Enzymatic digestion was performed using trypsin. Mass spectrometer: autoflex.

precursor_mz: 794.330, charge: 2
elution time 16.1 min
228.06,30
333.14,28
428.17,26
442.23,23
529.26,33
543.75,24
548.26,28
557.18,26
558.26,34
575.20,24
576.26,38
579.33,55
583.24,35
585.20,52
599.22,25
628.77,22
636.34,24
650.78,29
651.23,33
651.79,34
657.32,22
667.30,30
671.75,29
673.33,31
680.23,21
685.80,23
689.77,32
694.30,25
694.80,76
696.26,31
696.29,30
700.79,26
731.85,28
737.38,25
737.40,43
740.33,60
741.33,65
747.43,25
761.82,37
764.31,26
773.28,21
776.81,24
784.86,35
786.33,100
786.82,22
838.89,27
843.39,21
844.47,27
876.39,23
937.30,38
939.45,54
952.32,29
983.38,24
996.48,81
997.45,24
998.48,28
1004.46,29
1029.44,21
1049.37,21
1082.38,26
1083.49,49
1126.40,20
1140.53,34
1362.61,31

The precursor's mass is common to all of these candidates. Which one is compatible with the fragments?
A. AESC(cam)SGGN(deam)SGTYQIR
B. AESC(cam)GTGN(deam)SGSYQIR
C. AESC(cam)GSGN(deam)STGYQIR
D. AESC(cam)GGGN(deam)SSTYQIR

C - AESC(cam)GSGN(deam)STGYQIR. Matched b and y ion counts: 7 for A, 5 for B, 10 for C and 5 for D.

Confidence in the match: fairly confident, 95%
Marked peaks: 579.33 is y4, 636.34 is y5, 650.78 is y12^2, 694.30 is y13^2, 737.40 is y6, 939.45 is y8, 952.32 is b10, 996.48 is y9, 1083.49 is y10, 1140.53 is y11